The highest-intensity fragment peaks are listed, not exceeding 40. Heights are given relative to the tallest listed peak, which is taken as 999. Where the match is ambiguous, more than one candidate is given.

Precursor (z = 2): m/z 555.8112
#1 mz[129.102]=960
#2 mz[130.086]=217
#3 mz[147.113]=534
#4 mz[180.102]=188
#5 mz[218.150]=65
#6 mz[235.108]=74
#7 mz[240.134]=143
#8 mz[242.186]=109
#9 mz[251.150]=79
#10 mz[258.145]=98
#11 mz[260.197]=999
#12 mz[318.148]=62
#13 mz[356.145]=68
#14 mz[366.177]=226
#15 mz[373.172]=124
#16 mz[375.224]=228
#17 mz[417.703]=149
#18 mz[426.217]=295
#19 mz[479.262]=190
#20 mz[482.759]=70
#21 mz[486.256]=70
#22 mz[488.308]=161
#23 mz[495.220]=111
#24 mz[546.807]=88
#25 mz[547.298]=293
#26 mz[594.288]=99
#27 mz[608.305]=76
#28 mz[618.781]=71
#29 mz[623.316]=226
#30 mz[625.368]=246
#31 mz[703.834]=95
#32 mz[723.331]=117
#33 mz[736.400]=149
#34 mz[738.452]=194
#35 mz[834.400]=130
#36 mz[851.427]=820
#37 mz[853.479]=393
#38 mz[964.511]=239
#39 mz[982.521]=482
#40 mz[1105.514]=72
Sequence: KEDIHIDLK - 99%
Molecular formula: C49H83N13O16 | Theoretical neutral mass: 1109.6081 Da | Mass error: -0.2 ppm | Backbone bonds with an ion: 8 of 8 | Order not shown by the fragments: none
Peak labels:
#1 mz[129.102]=960 y1-H2O
#2 mz[130.086]=217 y1-NH3
#3 mz[147.113]=534 y1
#4 mz[180.102]=188 ?
#5 mz[218.150]=65 ?
#6 mz[235.108]=74 ?
#7 mz[240.134]=143 b2-H2O
#8 mz[242.186]=109 y2-H2O
#9 mz[251.150]=79 int IH
#10 mz[258.145]=98 b2
#11 mz[260.197]=999 y2
#12 mz[318.148]=62 ?
#13 mz[356.145]=68 b3-NH3
#14 mz[366.177]=226 int DIH
#15 mz[373.172]=124 b3
#16 mz[375.224]=228 y3
#17 mz[417.703]=149 b7-NH3++
#18 mz[426.217]=295 b7++
#19 mz[479.262]=190 int DIHI
#20 mz[482.759]=70 b8++
#21 mz[486.256]=70 b4
#22 mz[488.308]=161 y4
#23 mz[495.220]=111 int EDIH
#24 mz[546.807]=88 p-H2O++
#25 mz[547.298]=293 p-NH3++
#26 mz[594.288]=99 ?
#27 mz[608.305]=76 ?
#28 mz[618.781]=71 ?
#29 mz[623.316]=226 b5
#30 mz[625.368]=246 y5
#31 mz[703.834]=95 ?
#32 mz[723.331]=117 ?
#33 mz[736.400]=149 b6
#34 mz[738.452]=194 y6
#35 mz[834.400]=130 b7-NH3
#36 mz[851.427]=820 b7
#37 mz[853.479]=393 y7
#38 mz[964.511]=239 b8
#39 mz[982.521]=482 y8
#40 mz[1105.514]=72 ?

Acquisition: Species listed for the study: Sulfurospirillum multivorans and Sulfurospirillum cavolei NBRC 109482. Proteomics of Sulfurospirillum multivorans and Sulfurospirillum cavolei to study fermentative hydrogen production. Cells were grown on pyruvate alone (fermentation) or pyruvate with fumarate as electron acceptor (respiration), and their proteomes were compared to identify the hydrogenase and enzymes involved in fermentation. Sample details: material: cells; extract: crude extract, short SDS gel cleanup. Cleaved with trypsin. The instrument was Orbitrap Fusion, and the fragmentation method was HCD.